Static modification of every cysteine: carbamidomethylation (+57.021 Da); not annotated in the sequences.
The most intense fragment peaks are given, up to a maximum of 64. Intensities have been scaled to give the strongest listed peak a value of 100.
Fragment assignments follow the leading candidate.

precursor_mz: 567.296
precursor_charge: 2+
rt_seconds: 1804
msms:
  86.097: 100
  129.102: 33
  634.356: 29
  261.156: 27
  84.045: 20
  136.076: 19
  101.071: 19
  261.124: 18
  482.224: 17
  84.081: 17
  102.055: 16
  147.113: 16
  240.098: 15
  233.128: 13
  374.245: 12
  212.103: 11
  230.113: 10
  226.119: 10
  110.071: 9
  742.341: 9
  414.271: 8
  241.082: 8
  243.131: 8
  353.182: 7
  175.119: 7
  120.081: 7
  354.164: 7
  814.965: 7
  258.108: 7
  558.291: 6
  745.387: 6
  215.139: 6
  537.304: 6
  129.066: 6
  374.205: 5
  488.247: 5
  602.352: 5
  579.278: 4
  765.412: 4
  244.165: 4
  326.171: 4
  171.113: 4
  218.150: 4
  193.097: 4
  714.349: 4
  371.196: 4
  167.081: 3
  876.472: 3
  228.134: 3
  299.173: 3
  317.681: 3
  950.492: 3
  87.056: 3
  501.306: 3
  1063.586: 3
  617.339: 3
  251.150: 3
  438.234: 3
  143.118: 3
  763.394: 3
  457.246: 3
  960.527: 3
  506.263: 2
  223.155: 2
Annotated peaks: 147.113 is y_1 | 261.156 is y_2 | 374.245 is y_3 | 763.394 is y_6 | 876.472 is y_7 | 129.066 is b_2 | 258.108 is b_3 | 371.196 is b_4 | 129.102 is y_1-H2O | 745.387 is y_6-H2O | 240.098 is b_3-H2O | 353.182 is b_4-H2O | 742.341 is b_7-H2O | 101.071 is a_2 | 230.113 is a_3 | 558.291 is p-H2O²⁺ | 228.134 is internal IN | 84.045 is immonium E-H2O | 84.081 is immonium K-NH3 | 86.097 is immonium L/I | 87.056 is immonium N | 102.055 is immonium E
Best match: AGEIIEM[Oxidation]INK
ID confidence: good, 90%
Could also be: AGEIEIM[Oxidation]INK - speculative, 5%
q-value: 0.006 | Measured neutral mass: 1132.577 Da

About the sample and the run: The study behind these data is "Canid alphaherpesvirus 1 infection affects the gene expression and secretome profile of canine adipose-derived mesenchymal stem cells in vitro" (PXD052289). The sample derives from Canis lupus familiaris. Recorded for this sample: material: secretome (conditioned medium) of adipose-derived mesenchymal stem cells; medium: DMEM low glucose. enzyme=trypsin. The instrument used was Q Exactive Plus.